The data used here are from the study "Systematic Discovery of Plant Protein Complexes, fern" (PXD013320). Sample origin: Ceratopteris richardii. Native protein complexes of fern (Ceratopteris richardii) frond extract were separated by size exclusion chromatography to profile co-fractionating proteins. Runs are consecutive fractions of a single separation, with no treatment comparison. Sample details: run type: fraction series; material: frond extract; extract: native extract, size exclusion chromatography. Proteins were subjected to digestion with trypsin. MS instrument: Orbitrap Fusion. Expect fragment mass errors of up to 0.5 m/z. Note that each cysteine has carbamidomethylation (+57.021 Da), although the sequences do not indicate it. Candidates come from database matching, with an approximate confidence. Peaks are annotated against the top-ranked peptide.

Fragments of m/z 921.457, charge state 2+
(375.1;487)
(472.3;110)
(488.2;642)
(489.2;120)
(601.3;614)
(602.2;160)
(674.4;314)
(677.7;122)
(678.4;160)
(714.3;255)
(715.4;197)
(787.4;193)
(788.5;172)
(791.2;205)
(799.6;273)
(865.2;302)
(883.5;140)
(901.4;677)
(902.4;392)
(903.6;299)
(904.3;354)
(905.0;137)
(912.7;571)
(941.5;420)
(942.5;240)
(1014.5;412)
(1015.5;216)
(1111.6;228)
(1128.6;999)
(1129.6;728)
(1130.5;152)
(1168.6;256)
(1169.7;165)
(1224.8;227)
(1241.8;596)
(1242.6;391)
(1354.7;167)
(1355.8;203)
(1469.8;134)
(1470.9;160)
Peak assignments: 472.3 = y4; 674.4 = y6 +SD; 787.4 = y7 +L; 901.4 = y8 +N; 1014.5 = y9 +L; 1128.6 = y10 +N; 1241.8 = y11 +L; 1354.7 = y12 +L; 677.7 = y12^2; 1469.8 = y13 +D; 799.6 = y14^2 +Q; 865.2 = y15^2 +M; 488.2 = b4; 601.3 = b5 +L; 714.3 = b6 +L; 941.5 = b8 +NL; 1168.6 = b10 +NL; 883.5 = y8-18; 1111.6 = y10-17; 912.7 = prec-18^2; 489.2 = b4 iso1; 602.2 = b5 iso1; 902.4 = y8 iso1; 942.5 = b8 iso1; 1015.5 = y9 iso1; 1129.6 = y10 iso1; 1169.7 = b10 iso1; 1242.6 = y11 iso1
Interpretation: (+42.01)-AMQDLLNLNLSDHTSK - 99%
Chemical formula: C77H128N22O28S
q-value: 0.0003
Source protein: Glutamine synthetase (KP509_26G044000, A0A8T2RN05)
Location: 2-17
Species: Ceratopteris richardii
Order not shown by the fragments: S11-D12, H13-K16